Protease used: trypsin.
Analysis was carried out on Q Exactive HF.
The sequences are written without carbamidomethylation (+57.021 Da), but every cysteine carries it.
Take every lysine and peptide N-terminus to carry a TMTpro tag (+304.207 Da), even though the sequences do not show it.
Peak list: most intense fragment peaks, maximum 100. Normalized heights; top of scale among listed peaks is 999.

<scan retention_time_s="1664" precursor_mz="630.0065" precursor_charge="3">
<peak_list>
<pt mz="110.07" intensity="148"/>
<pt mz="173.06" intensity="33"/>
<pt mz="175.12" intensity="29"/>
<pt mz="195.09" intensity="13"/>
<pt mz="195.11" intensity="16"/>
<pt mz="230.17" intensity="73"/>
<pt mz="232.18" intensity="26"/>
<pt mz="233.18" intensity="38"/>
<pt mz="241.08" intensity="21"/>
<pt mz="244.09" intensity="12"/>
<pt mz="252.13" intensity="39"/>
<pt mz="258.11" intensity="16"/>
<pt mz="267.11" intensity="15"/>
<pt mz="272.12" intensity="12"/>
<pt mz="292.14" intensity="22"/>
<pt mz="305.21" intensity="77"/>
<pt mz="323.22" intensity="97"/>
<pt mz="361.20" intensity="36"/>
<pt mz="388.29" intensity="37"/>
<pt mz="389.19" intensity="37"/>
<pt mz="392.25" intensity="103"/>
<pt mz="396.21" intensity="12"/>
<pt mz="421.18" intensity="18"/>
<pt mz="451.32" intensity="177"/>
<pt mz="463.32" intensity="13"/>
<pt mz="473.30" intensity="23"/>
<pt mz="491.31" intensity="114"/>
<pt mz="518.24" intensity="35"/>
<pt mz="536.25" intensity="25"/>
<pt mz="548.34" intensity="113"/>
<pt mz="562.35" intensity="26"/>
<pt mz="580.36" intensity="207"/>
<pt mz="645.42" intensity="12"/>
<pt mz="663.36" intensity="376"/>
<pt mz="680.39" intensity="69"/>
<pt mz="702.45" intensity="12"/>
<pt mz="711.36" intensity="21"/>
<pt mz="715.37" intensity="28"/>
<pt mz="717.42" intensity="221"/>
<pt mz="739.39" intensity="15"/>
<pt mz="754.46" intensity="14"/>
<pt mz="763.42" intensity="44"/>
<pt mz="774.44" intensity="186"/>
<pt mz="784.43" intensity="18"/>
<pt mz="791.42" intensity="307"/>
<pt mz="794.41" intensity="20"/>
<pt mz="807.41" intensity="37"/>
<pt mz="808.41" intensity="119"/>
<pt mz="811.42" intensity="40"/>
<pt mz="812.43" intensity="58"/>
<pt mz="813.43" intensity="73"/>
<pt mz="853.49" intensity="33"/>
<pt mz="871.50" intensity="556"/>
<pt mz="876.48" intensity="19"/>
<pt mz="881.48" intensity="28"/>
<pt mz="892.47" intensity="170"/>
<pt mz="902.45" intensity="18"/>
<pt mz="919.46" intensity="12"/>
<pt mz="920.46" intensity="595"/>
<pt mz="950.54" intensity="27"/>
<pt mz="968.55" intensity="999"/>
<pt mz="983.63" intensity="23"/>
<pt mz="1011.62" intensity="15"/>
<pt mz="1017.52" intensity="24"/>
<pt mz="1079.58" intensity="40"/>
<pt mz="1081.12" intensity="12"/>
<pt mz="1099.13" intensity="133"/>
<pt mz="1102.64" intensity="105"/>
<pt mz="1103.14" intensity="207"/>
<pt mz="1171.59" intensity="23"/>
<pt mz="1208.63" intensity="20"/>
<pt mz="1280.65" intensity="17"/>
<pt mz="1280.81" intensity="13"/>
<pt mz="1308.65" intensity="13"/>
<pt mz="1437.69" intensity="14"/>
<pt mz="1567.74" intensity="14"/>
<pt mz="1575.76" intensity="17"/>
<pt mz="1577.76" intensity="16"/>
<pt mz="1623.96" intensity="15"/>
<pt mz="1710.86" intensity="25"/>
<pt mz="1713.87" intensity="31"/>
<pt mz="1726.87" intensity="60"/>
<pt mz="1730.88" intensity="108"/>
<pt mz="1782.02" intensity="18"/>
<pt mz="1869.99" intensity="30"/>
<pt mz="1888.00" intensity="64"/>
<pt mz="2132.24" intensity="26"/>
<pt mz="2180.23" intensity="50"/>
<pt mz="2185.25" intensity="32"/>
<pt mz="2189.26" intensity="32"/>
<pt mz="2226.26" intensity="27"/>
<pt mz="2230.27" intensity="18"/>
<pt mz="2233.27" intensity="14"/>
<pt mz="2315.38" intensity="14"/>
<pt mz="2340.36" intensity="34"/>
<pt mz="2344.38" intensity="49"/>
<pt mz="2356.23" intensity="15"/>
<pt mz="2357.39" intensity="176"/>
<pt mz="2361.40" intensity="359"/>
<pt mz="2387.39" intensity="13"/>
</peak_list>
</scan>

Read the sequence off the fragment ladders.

The precursor ion at m/z 630.0065 carries charge 3+, so its neutral mass is 1886.998 Da.

The y ladder begins at 19.018 (water plus a proton) and is read from the C-terminus:
y1 451.32: +432.30 = K(+304.21)
y2 580.36: +129.04 = E
y3 717.42: +137.06 = H
y4 774.44: +57.02 = G
y5 871.50: +97.06 = P
y6 968.55: +97.05 = P
Delta mass, final y ion to intact peptide (MH+): 919.45 = a gap that this step does not resolve

b-ion ladder, read starting at the N-terminus, from a single proton (1.007):
b1 392.25: +391.24 = S with the terminal +304.21
b2 491.31: +99.06 = V
b3 548.34: +57.03 = G
b4 663.36: +115.02 = D
b5 791.42: +128.06 = Q
b6 920.46: +129.04 = E
b7 1017.52: +97.06 = P
b9 1171.59: +154.07 = a gap that may be G + P (this step gives no order)
b10 1308.65: +137.06 = H
b11 1437.69: +129.04 = E
Gap from the last b ion to MH+ - H2O: 432.30 = K(+304.21)

Match: SVGDQEPPGHEK, calculated mass 1886.998 Da.

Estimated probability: 0.99
Peak assignments: 110.07 (Imm-H) | 173.06 (internal GD) | 195.09 (internal GH) | 195.11 (internal PP) | 244.09 (internal DQ) | 252.13 (internal PPG) | 258.11 (internal QE) | 267.11 (internal HE) | 272.12 (internal VGD) | 292.14 (internal PGH) | 305.21 (whole tag) | 389.19 (internal PPGH) | 392.25 (b1) | 421.18 (internal PGHE) | 451.32 (y1) | 463.32 (a2) | 473.30 (b2-H2O) | 491.31 (b2) | 518.24 (internal PPGHE) | 548.34 (b3) | 562.35 (y2-H2O) | 580.36 (y2) | 663.36 (b4) | 717.42 (y3) | 763.42 (a5) | 774.44 (y4) | 791.42 (b5) | 853.49 (y5-H2O) | 871.50 (y5) | 892.47 (a6) | 902.45 (b6-H2O) | 920.46 (b6) | 950.54 (y6-H2O) | 968.55 (y6) | 1017.52 (b7) | 1079.58 (y7-H2O) | 1171.59 (b9) | 1208.63 (y8-NH3) | 1280.65 (a10) | 1308.65 (b10) | 1437.69 (b11) | 1888.00 (parent)